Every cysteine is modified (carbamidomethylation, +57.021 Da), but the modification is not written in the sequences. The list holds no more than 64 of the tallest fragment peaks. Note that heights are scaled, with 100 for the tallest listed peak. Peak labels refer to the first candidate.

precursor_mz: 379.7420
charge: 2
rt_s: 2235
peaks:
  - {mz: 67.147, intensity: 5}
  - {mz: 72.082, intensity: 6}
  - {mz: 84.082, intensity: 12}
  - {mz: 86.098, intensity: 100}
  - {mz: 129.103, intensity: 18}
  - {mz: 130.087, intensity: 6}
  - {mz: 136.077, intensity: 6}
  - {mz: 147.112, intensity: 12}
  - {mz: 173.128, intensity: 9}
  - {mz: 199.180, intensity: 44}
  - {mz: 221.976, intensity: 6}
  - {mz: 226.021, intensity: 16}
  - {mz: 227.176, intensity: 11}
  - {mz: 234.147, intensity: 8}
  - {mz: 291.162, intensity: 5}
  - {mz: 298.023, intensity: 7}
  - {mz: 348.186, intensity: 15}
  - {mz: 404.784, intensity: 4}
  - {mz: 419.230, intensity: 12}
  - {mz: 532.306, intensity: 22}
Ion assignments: 147.112 [y1]; 234.147 [y2]; 291.162 [y3]; 348.186 [y4]; 419.230 [y5]; 532.306 [y6]; 227.176 [b2]; 129.103 [y1-H2O]; 130.087 [y1-NH3]; 199.180 [a2]; 84.082 [K-NH3 immonium]; 86.098 [L/I immonium]
Top hit: IILAGGSK, secure
Modifications: none
Theoretical neutral mass: 757.4698 Da
Mass error: -0.5 ppm
Matched intensity: 82%
Cleavages seen: 6 of 7
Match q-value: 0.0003
From protein: Dihydrolipoyl dehydrogenase (lpdA, A0A0H2ZLP5)
Precursor neutral mass: 757.469 Da

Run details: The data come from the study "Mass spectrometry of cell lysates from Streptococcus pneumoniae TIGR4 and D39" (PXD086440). The study's record names Streptococcus pneumoniae TIGR4 and Streptococcus pneumoniae D39. Proteolytic enzyme: trypsin. The peptides were measured on Q Exactive HF.